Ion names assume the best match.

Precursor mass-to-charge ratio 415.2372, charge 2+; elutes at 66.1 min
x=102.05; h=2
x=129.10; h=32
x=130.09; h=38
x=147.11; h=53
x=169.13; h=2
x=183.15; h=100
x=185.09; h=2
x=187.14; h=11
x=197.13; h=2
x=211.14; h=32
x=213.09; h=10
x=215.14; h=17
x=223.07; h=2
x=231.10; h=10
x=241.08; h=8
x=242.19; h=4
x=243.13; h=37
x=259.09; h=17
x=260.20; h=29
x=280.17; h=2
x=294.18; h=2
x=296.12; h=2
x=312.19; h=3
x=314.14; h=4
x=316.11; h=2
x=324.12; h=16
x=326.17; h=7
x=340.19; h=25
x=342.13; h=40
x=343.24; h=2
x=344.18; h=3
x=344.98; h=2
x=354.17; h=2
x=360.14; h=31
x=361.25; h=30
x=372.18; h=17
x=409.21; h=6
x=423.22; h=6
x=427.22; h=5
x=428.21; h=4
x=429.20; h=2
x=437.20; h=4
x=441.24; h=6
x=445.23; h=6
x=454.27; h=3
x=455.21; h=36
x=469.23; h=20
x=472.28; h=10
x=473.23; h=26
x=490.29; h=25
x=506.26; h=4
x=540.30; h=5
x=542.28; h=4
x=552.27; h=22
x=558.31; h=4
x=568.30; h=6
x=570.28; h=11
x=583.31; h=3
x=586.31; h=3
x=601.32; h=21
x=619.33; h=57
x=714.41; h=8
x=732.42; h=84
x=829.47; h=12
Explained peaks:
y1 147.11
y2 260.20
y4 490.29
y6 732.42
b3 340.19
b4 441.24
b5 570.28
y1-H2O 129.10
y1-NH3 130.09
y2-H2O 242.19
y4-H2O 472.28
y6-H2O 714.41
b4-H2O 423.22
b5-H2O 552.27
a3 312.19
a5 542.28
parent 829.47
internal-EIT-H2O 326.17
internal-EIT 344.18
internal-EITE 473.23
imm(E) 102.05
ID: PEITELK (0.80); LEEPTLK (0.15)
More than one peptide fits the precursor and some of the fragments.
Measured neutral mass: 828.460 Da

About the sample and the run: Conditions of this sample: organism: Cuerna striata; material: spermatostyles (pooled from several males); extract: SDS-PAGE gel slice, in-gel tryptic digest; fraction: gel slice 3. Proteolysis: trypsin. Mass spectrometer: Orbitrap Fusion Lumos.